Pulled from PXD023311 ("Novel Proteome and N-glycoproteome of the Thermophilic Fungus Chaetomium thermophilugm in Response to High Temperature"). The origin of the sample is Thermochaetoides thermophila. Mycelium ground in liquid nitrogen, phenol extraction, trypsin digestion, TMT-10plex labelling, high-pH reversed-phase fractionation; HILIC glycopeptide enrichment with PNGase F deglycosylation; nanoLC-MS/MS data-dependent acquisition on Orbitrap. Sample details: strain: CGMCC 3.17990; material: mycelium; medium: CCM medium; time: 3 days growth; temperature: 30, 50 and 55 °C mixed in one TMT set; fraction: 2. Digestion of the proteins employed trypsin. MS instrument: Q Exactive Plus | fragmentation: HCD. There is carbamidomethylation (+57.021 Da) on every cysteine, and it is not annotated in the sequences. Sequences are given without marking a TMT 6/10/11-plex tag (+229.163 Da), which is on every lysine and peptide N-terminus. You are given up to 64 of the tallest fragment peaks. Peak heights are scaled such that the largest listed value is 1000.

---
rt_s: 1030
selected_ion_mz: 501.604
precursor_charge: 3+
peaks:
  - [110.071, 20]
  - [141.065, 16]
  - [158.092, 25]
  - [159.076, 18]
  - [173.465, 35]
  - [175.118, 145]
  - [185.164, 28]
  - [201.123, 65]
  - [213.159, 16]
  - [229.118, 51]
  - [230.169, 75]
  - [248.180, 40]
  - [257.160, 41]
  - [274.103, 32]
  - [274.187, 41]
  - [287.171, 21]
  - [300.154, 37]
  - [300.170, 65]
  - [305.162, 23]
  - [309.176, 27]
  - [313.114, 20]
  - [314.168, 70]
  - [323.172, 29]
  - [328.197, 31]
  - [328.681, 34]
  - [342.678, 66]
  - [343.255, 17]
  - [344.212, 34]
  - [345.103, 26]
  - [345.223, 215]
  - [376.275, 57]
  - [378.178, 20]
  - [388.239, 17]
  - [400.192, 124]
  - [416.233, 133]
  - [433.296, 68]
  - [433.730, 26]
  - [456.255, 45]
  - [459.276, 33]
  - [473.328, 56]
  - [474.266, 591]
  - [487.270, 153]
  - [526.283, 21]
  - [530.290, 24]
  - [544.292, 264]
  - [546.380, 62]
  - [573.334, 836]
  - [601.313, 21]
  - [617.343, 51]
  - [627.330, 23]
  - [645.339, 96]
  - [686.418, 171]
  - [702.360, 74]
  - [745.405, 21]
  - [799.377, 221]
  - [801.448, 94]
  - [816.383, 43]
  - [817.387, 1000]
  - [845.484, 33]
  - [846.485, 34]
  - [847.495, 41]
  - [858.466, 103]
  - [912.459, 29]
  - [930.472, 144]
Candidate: GEAGTGDIVEAVR
How sure: 99%
PTMs: only the fixed ones; Monoisotopic mass: 1501.7939 Da; Backbone bonds with an ion: 11 of 12; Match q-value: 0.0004; From protein: pyridoxal 5'-phosphate synthase (glutamine hydrolyzing) (CTHT_0037170, G0S7V9); Taxon: Chaetomium thermophilum; Neutral mass: 1501.790 Da
Peaks accounted for: 141.065 (int(GT-H2O)), 158.092 (y1-NH3), 159.076 (int(GT)), 175.118 (y1), 185.164 (int(IV-CO)), 201.123 (int(DI-CO)), 213.159 (int(IV)), 229.118 (int(DI)), 230.169 (tag ion), 257.160 (y2-NH3), 274.103 (int(TGD)), 274.187 (y2), 287.171 (y5²⁺), 300.154 (int(VEA)), 328.197 (y3-NH3), 345.223 (y3), 388.239 (a2), 416.233 (b2), 456.255 (y4-H2O), 459.276 (a3), 474.266 (y4), 487.270 (b3), 526.283 (b4-H2O), 544.292 (b4), 573.334 (y5), 617.343 (a5), 627.330 (b5-H2O), 645.339 (b5), 686.418 (y6), 702.360 (b6), 799.377 (b7-H2O), 801.448 (y7), 817.387 (b7), 858.466 (y8), 912.459 (b8-H2O), 930.472 (b8)